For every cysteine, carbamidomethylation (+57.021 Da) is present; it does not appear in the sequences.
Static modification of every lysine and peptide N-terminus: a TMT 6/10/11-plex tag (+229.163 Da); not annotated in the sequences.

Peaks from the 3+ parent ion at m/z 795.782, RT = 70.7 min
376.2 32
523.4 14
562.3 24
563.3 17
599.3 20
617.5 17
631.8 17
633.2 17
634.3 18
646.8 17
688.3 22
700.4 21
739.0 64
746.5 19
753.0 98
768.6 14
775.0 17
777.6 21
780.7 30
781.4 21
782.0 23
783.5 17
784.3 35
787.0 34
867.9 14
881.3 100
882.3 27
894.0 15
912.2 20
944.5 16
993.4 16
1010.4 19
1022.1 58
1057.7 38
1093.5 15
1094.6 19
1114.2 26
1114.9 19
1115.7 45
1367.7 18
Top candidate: no confident match
Precursor neutral mass: 2384.324 Da

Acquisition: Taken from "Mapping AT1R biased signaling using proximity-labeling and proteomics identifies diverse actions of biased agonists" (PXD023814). Sample species: Homo sapiens. Recorded for this sample: material: cells (streptavidin-enriched proximity-labeled proteins); genotype: doxycycline-inducible AT1R-APEX overexpression; extract: biotin-streptavidin enrichment; method: TMT multiplexed labeling, Orbitrap. Digestion: trypsin. Fragmentation mode: CID. MS2 resolution: low (0.5 m/z tolerance).